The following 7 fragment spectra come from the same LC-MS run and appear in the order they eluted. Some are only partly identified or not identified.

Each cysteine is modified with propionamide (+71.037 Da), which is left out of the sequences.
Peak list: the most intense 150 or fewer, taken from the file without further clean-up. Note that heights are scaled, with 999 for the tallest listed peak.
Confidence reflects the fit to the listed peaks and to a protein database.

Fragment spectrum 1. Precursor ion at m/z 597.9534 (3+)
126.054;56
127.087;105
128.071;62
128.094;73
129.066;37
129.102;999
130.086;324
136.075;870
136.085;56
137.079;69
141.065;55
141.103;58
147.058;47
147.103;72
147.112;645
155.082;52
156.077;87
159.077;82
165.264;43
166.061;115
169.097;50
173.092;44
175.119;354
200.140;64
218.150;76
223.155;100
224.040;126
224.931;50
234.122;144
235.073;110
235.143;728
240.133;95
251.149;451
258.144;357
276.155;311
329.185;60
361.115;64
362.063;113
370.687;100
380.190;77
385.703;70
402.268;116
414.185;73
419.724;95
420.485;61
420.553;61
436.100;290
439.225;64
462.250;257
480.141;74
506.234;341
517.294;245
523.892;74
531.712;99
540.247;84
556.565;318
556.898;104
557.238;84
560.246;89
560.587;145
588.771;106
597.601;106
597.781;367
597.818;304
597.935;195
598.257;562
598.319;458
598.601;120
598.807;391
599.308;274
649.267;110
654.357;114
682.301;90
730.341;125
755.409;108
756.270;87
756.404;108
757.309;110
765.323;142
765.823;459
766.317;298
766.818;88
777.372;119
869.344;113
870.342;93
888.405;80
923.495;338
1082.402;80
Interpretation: IHEGCEEPATHN(+0.98)ALAK
Reliability: highly likely, 90%
Mass error: +7.0 ppm | Protein match: Clathrin heavy chain 1 (CLTC, Q00610) | Position in protein: 866-881 | Protein's organism: Homo sapiens | Stretches of unproven order: I1-H2, G4-E7, P8-A9, A13-L14
What each peak is:
y1-H2O: 129.102
y1-NH3: 130.086
y1: 147.112
y2-H2O: 200.140
y2: 218.150
a2: 223.155
b2: 251.149
EGC internal: 361.115
b3: 380.190
y4: 402.268
y9++: 462.250
y5: 517.294
y6: 654.357
y7: 755.409
b7: 869.344
b7 13C: 870.342
y9: 923.495

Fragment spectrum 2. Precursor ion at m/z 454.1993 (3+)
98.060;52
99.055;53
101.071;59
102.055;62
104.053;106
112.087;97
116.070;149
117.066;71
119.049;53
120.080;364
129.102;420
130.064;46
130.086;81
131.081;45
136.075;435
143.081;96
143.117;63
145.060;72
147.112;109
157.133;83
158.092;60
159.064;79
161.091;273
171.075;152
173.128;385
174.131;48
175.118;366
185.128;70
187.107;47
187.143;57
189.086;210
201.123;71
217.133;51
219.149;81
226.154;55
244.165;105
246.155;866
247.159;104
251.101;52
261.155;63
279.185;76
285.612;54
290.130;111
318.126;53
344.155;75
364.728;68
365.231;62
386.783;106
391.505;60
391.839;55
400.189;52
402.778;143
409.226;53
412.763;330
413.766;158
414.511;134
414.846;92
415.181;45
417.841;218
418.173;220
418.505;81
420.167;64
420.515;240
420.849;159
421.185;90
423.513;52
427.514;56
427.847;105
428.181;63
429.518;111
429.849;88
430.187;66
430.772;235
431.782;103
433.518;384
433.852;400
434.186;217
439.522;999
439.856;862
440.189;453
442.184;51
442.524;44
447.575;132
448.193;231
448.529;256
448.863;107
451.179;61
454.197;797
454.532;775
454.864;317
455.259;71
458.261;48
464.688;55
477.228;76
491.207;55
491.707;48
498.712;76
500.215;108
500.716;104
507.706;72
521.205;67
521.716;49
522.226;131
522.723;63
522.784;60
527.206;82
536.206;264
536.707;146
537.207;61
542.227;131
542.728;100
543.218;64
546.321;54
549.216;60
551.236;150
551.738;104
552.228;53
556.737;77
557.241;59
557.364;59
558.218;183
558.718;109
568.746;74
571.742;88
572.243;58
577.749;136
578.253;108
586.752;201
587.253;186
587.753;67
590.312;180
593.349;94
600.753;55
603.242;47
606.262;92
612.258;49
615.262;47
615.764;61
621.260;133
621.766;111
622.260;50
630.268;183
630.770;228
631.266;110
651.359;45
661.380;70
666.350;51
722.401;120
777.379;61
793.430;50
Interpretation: TSASIGSLCADAR, carrying a calcium ion in place of two protons (+37.947 Da) at an undetermined site
Reliability: highly likely, 90%
Protein match: Myelin proteolipid protein (PLP1, P60201) | Position in protein: 193-205 | Protein's organism: Homo sapiens
What each peak is:
immonium R-NH3: 112.087
y1-NH3: 158.092
a2: 161.091
b2-H2O: 171.075
y1: 175.118
b2: 189.086
y2: 246.155
y2 13C: 247.159
y11+++: 391.505
y11+++ 13C: 391.839
y12+++: 420.515
y12+++ 13C: 420.849
y12+++ 13C2: 421.185
parent-H2O+++: 448.193
parent-H2O+++ 13C: 448.529
parent-H2O+++ 13C2: 448.863
y8++: 451.179
parent+++: 454.197
parent+++ 13C: 454.532
parent+++ 13C2: 454.864
y9-H2O++: 498.712
y10-H2O++: 542.227
y10-H2O++ 13C: 542.728
y10++: 551.236
y10++ 13C: 551.738
y11-H2O++: 577.749
y11-H2O++ 13C: 578.253
y11++: 586.752
y11++ 13C: 587.253
y11++ 13C2: 587.753
y12-H2O++: 621.260
y12-H2O++ 13C: 621.766
y12++: 630.268
y12++ 13C: 630.770
y12++ 13C2: 631.266

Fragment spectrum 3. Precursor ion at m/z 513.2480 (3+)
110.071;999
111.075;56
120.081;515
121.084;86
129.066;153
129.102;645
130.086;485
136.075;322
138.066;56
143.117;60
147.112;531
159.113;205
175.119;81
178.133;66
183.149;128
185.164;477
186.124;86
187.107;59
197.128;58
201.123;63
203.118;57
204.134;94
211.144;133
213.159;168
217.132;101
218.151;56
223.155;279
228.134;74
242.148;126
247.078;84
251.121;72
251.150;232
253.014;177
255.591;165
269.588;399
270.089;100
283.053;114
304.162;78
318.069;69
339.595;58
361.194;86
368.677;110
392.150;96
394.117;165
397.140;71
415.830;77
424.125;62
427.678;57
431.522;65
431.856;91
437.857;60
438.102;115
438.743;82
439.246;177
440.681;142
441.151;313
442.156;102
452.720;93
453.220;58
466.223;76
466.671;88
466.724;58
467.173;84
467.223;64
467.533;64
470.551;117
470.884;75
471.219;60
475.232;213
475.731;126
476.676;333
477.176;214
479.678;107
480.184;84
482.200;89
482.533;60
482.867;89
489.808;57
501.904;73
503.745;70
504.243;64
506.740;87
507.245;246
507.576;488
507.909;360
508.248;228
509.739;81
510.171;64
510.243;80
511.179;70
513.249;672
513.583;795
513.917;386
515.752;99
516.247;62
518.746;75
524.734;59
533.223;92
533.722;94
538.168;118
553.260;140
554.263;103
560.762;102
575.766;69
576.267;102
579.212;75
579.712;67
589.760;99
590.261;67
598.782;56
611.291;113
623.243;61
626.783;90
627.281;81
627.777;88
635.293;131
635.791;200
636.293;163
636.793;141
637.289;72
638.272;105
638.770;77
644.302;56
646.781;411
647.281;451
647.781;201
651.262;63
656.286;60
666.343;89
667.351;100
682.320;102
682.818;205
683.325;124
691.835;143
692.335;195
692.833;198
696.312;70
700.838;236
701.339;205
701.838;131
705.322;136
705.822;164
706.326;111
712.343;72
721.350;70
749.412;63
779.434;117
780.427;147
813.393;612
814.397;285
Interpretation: HLQEYQDLLNVK + a calcium ion in place of two protons (+37.947 Da) (site open)
Reliability: highly likely, 90%
Protein match: Glial fibrillary acidic protein (GFAP, P14136) | Position in protein: 345-356 | Protein's organism: Homo sapiens
What each peak is:
immonium H: 110.071
immonium H 13C: 111.075
y1-H2O: 129.102
y1-NH3: 130.086
immonium Y: 136.075
y1: 147.112
a2: 223.155
b2: 251.150
b3-H2O: 361.194
b7++: 476.676
b7++ 13C: 477.176
y8-H2O++: 506.740
parent-H2O+++: 507.245
parent-NH3+++: 507.576
parent-NH3+++ 13C: 507.909
parent+++: 513.249
parent+++ 13C: 513.583
parent+++ 13C2: 513.917
y8++: 515.752
b8++: 533.223
b8++ 13C: 533.722
b9++: 589.760
b9++ 13C: 590.261
y10-H2O++: 635.293
y10-H2O++ 13C: 635.791
y10-H2O++ 13C2: 636.293
y10-H2O++ 13C3: 636.793
b10-NH3++: 638.272
b10-NH3++ 13C: 638.770
y10++: 644.302
b10++: 646.781
b10++ 13C: 647.281
b10++ 13C2: 647.781
y11-H2O++: 691.835
y11-H2O++ 13C: 692.335
y11-H2O++ 13C2: 692.833
b11++: 696.312
y11++: 700.838
y11++ 13C: 701.339
y11++ 13C2: 701.838
y6-H2O: 721.350

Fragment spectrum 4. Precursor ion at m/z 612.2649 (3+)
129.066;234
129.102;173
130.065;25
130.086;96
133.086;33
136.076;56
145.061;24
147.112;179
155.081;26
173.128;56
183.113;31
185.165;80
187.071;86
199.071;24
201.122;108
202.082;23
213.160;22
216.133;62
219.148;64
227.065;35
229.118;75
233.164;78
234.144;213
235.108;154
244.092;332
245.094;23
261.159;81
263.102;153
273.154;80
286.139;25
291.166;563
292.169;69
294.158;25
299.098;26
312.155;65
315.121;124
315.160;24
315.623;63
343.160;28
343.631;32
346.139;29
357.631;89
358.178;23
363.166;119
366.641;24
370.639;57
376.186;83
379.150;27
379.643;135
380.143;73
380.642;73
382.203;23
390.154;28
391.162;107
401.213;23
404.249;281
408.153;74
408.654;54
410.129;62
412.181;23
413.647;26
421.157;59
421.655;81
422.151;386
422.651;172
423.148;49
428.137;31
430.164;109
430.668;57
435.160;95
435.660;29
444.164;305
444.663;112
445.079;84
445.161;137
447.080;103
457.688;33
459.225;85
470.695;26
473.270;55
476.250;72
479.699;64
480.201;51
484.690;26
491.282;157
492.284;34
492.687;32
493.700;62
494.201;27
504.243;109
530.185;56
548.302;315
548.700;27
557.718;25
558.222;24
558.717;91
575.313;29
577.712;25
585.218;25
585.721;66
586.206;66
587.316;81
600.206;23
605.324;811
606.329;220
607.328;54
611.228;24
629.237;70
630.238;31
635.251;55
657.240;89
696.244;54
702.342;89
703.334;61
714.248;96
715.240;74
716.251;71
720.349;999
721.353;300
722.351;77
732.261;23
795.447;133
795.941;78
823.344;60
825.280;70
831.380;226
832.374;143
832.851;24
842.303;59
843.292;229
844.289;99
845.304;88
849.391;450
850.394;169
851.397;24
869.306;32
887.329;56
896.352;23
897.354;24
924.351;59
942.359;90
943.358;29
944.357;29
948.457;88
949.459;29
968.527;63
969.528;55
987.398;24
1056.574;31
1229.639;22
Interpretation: GAPSQDDESGGIEDSPDR at M+3
Reliability: less likely, 20%
Could also be: FYWMEHDGGSFLMSK (less likely, 5%)
More than one sequence is compatible with the scan.
What each peak is (first sequence):
b2: 129.066
y7: 831.380
b9: 887.329
b10: 944.357

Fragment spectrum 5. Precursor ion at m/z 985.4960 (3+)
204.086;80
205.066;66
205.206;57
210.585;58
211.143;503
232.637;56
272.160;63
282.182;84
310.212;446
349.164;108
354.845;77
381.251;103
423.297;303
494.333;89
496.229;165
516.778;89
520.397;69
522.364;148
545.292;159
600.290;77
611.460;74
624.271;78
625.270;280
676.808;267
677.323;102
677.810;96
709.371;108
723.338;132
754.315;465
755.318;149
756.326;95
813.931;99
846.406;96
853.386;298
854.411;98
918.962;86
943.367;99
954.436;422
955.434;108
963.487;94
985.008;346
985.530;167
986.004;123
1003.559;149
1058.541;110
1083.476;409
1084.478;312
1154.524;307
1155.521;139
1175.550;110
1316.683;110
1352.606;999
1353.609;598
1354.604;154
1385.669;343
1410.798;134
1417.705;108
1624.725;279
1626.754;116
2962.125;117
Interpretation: AIPLVLVSGNHDIGNTPTAETVEEFCR at M+1
Reliability: about even, 60%
Could also be: AIPLVLVSGN(+0.98)HDIGNTPTAETVEEFCR (less likely, 25%)
The extra dalton could be deamidation or an isotope peak.
Protein match: Serine/threonine-protein phosphatase CPPED1 (CPPED1, Q9BRF8) | Position in protein: 118-144 | Protein's organism: Homo sapiens
What each peak is (first sequence):
IP internal: 211.143
b3: 282.182
PLV internal: 310.212
y2: 349.164
IPLV internal: 423.297
b5: 494.333
y3: 496.229
PLVLV internal: 522.364
y4: 625.270
y11++: 676.808
y5: 754.315
y5 13C: 755.318
y5 13C2: 756.326
y6: 853.386
y7: 954.436
y7 13C: 955.434
y8: 1083.476
y8 13C: 1084.478
y9: 1154.524
y9 13C: 1155.521
y11: 1352.606
y11 13C: 1353.609
y11 13C2: 1354.604
y14: 1624.725

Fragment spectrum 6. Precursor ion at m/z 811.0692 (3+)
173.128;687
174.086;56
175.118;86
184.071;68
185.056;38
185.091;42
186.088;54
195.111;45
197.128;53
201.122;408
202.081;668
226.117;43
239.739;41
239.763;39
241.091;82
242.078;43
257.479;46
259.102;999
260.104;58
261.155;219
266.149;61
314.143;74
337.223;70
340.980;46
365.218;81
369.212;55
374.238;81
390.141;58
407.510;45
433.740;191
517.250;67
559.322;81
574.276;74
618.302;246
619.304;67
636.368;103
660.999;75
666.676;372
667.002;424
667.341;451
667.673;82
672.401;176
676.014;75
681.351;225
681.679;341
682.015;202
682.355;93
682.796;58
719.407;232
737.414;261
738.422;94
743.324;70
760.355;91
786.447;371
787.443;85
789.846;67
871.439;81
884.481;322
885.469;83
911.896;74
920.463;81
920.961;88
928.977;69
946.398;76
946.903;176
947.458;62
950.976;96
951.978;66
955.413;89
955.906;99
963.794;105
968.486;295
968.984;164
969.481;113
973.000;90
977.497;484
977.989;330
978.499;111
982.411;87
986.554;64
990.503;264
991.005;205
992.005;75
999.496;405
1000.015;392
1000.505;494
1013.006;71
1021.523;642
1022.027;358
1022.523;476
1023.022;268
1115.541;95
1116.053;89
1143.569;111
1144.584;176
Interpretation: no confident match

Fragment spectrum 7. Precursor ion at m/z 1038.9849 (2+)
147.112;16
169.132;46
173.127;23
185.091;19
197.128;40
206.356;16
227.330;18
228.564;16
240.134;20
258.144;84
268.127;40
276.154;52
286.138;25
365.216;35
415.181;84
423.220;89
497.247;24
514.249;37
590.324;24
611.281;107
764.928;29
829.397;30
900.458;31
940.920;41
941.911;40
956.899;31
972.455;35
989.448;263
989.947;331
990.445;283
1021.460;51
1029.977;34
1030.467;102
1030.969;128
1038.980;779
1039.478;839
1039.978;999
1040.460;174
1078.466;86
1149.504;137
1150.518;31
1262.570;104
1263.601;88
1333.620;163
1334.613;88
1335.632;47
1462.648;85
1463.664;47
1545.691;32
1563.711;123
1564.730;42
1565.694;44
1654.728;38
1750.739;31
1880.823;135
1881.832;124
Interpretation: no confident match

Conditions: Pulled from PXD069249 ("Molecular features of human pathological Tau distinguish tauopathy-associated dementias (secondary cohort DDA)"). Organism of origin: Homo sapiens. Recorded for this sample: material: brain tissue, Brodmann area 39; extract: sarkosyl-insoluble fraction; clinical group: Pick's disease. Proteolytic enzyme: trypsin. These are HCD spectra acquired on Q Exactive HF.